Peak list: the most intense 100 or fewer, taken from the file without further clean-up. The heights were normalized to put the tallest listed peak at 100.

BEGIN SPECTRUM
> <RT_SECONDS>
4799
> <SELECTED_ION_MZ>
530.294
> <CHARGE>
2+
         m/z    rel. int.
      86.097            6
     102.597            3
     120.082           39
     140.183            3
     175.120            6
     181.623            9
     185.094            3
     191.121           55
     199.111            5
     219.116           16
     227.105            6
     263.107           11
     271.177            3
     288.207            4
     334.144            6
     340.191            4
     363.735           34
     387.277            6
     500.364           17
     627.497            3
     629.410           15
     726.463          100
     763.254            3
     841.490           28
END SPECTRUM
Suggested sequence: AFDPELVIR, very strong
PTMs: none | Monoisotopic mass: 1058.5760 Da | Cleavages seen: 7 of 8 | Precursor neutral mass: 1058.573 Da
Peak annotations: 86.097 is imm L/I, 120.082 is imm F, 175.120 is y1, 191.121 is a2, 199.111 is int PE-CO, 219.116 is b2, 227.105 is int PE, 263.107 is int FD, 271.177 is y2-NH3, 288.207 is y2, 334.144 is b3, 340.191 is int PEL, 363.735 is y6(2+), 387.277 is y3, 500.364 is y4, 629.410 is y5, 726.463 is y6, 841.490 is y7

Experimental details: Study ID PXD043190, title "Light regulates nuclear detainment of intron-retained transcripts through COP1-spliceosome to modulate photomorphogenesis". Taxonomy: Arabidopsis thaliana. Experimental condition: genotype: DCS2 overexpression (YFP tag); treatment: immunoprecipitation bait DCS2 (YFP tag). Digest: trypsin. MS/MS on Orbitrap Fusion, fragmentation by HCD.